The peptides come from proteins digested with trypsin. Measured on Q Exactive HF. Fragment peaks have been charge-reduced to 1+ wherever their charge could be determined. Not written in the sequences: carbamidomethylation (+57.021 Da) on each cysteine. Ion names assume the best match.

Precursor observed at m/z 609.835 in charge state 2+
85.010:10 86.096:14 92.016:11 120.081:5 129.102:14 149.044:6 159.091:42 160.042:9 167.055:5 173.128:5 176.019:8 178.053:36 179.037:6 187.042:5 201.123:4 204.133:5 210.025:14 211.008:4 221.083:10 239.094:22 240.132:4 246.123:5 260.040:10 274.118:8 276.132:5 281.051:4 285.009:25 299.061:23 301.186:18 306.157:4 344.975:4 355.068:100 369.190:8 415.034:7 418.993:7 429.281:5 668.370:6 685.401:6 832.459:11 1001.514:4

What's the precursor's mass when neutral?
Neutral mass = 2 × (m/z − 1.00728) = 1217.655 Da.

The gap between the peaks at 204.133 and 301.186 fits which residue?
The spacing of 97.053 matches proline (P), whose residue mass is 97.053.

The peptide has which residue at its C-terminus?
K (lysine).

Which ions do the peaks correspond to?
86.096 (imm L/I), 120.081 (imm F), 129.102 (y1-H2O+), 159.091 (imm W), 173.128 (a2+), 201.123 (b2+), 204.133 (y2+), 301.186 (y3+), 369.190 (b3-H2O+), 429.281 (y4+), 668.370 (y6-NH3+), 685.401 (y6+), 832.459 (y7+), 1001.514 (y8-NH3+)

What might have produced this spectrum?
LSWFQQKPGK
Estimated confidence: confident

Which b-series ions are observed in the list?
b2.

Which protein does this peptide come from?
Ig kappa chain V-V region L6 (P01638), residues 53 to 62; it is shared, with other genes numbering 3.

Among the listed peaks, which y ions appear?
y2, y3, y4, y6 and y7.